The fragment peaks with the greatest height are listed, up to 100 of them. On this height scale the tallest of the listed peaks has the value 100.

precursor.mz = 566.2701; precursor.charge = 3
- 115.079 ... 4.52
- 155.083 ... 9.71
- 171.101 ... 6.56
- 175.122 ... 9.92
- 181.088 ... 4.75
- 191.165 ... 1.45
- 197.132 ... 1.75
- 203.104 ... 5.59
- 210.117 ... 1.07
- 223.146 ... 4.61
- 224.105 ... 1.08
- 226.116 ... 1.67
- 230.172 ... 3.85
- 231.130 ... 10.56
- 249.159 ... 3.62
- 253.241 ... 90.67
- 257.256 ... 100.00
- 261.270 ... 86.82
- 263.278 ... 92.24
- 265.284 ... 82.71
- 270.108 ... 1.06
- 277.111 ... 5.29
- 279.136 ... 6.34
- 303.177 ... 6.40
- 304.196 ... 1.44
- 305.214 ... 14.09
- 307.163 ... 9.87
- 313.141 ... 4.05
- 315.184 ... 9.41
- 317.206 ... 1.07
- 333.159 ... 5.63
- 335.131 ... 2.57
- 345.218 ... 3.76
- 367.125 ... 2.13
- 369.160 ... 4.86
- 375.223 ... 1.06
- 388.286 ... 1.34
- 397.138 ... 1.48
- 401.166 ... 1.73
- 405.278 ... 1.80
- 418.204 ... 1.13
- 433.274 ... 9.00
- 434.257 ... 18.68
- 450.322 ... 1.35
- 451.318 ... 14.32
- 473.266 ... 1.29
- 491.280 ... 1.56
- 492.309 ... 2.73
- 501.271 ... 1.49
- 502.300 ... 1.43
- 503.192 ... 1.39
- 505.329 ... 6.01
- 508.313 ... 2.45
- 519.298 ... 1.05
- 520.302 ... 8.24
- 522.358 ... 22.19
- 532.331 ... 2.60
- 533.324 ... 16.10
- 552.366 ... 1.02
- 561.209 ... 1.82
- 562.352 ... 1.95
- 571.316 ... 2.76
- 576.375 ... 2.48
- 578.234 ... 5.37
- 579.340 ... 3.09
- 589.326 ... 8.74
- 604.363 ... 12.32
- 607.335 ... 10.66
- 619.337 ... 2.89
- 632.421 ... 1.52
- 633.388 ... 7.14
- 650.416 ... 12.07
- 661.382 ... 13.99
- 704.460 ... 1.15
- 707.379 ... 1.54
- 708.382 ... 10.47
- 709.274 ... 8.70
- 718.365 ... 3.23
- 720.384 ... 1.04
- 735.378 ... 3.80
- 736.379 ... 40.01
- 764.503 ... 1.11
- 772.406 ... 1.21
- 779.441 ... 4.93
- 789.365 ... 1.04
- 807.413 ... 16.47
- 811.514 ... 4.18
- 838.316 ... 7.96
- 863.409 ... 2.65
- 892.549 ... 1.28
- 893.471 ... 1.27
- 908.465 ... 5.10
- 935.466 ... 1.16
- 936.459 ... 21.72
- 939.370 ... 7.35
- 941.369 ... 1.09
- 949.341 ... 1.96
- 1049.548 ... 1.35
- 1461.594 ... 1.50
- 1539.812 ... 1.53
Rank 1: [+304.2071]-EVAGPTEMC[+57.0215]DQR 0.90
Modifications: a TMTpro tag on the N-terminus and carbamidomethylation on C9
Formula: C62[13C]7H114N18[15N]2O25S2
Precursor error: +0.2 ppm
Matched intensity: 13%
Cleavages seen: 10 of 11
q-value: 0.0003
Precursor neutral mass: 1695.788 Da
Order taken from the database: Q11-R12
Annotation:
303.18 y(2)
305.21 whole tag
418.20 y(3)
434.26 b(1)
505.33 a(2)
533.32 b(2)
561.21 y(4)-NH3
578.23 y(4)
604.36 b(3)
633.39 a(4)
661.38 b(4)
709.27 y(5)
838.32 y(6)
939.37 y(7)
Another precursor seems to contribute: [+304.2071]-QSSEAEIQAK[+304.2071] (3+), giving y(1) 451.32, b(2) 520.30, y(2) 522.36, b(3) 607.34, y(3) 650.42, b(4) 736.38, b(5) 807.41, b(6) 936.46, b(7) 1049.55

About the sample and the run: Source organism: Cricetulus griseus. Conditions of this sample: run type: fraction series; strain: CHO-K1 GS; material: cells; extract: tryptic peptides, high pH reversed-phase fraction; fraction: fraction 1. Proteolysis: trypsin. Instrument: timsTOF Pro.